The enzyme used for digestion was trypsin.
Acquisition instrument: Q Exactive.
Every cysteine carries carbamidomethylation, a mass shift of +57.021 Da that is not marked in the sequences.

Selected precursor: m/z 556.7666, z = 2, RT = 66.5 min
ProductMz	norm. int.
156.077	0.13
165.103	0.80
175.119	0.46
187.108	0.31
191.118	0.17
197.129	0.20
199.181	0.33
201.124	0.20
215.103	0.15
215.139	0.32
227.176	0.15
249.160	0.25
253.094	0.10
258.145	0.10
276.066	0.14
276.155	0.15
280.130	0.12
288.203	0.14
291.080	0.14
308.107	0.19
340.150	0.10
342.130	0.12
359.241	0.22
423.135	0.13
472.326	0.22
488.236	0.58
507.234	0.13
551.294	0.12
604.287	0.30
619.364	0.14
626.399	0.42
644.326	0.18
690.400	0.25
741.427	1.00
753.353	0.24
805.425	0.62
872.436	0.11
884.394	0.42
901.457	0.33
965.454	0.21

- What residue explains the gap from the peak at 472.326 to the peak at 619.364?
  The residue matching the gap of 147.038 is methionine (M) with oxidation, residue mass 147.035.

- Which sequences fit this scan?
  #1 FCDAM(+15.99)LAIR (confidence 99%)

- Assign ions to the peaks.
  m/z 741.427: y7-CH4SO
m/z 805.425: y7
m/z 175.119: y1
m/z 626.399: y6-CH4SO
m/z 901.457: y8-CH4SO
m/z 690.400: y6
m/z 359.241: y3
m/z 472.326: y4
m/z 965.454: y8
m/z 308.107: b2
m/z 619.364: y5
m/z 288.203: y2
m/z 423.135: b3

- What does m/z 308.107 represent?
  The signal at m/z 308.107 is annotated b2: the first 2 residues (FC), charge 1+.

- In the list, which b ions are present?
  b2 and b3.

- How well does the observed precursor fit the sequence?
  The deviation from the calculated m/z of 556.7650 is +2.9 ppm.

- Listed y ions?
  y1, y2, y3, y4, y5, y6, y7 and y8.